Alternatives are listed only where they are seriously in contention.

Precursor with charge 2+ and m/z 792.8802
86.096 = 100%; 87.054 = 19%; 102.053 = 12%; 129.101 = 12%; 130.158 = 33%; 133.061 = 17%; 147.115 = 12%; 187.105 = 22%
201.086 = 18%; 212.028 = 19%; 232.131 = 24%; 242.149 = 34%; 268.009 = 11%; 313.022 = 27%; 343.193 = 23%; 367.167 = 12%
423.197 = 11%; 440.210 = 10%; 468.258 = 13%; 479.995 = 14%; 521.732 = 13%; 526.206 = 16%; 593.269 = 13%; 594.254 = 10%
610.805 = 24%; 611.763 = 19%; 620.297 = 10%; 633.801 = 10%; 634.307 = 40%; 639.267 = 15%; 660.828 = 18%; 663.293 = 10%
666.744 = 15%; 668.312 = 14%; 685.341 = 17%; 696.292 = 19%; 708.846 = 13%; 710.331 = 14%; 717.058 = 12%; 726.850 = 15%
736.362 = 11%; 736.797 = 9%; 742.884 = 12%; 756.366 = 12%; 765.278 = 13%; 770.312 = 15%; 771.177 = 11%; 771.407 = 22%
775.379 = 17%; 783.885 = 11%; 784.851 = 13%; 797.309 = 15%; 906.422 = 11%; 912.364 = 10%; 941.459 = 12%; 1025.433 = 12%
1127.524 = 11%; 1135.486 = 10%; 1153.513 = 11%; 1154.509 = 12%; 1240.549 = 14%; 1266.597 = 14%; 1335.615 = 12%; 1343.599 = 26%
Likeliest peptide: IQTDADVHGDTISVN (prob. 99%)
Modified residues: none
Monoisotopic mass: 1583.7427 Da
Error: +2.0 ppm
Explained intensity: 38%
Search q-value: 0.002
Protein match: Uncharacterized protein (HFX_5226, I3R9Z8)
Measured neutral mass: 1583.746 Da
Peak assignments: 86.096 [imm(L/I)] | 87.054 [imm(N)] | 133.061 [y1] | 232.131 [y2] | 242.149 [b2] | 343.193 [b3] | 423.197 [int ADVH] | 440.210 [b4-H2O] | 633.801 [b12++] | 663.293 [y13-H2O++] | 668.312 [b13-H2O++] | 726.850 [b14++] | 783.885 [prec-H2O++] | 941.459 [y9] | 1127.524 [y11] | 1135.486 [b11-H2O] | 1153.513 [b11] | 1154.509 [b11 isotope] | 1266.597 [b12] | 1335.615 [b13-H2O] | 1343.599 [y13]

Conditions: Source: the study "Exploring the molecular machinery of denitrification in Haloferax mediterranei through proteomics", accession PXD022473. The material is from Haloferax mediterranei ATCC 33500. Conditions of this sample: strain: R-4 (ATCC 33500); material: membrane fraction (detergent micelles); genotype: wild type; treatment: anaerobic with 50 mM nitrate (denitrifying); time: 6 days anaerobic incubation; medium: 20% salt water with 0.5% yeast extract; extract: Triton X-100 solubilised membrane proteins; method: reversed-phase peptide LC, positive ESI QTOF, Auto MS/MS. Digestion enzyme: trypsin. Peptide fragmentation: CID.